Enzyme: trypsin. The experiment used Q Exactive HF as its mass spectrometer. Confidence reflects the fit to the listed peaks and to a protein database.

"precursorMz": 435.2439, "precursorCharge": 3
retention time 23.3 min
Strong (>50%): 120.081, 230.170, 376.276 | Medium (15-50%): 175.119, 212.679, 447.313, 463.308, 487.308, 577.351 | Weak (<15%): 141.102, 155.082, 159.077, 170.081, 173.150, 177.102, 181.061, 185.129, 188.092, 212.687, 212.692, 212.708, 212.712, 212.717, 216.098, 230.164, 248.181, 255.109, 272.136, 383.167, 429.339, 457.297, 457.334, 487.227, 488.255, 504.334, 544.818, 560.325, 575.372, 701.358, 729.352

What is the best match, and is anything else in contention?
SQDRLEAQK[TMT6plex]
Chance of being right: 0.99

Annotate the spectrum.
376.276 [y1] | 504.334 [y2] | 575.372 [y3] | 487.308 [y6++] | 544.818 [y7++] | 216.098 [b2] | 487.227 [b4] | 729.352 [b6] | 701.358 [a6] | 230.170 [whole tag]

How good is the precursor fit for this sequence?
With a calculated m/z of 435.2438, the error comes to +0.3 ppm.

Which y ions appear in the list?
y1, y2, y3, y6 and y7.

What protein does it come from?
Nucleobindin-1 (Nucb1, Q02819), residues 377 to 385.

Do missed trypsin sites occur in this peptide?
1 altogether: after R4.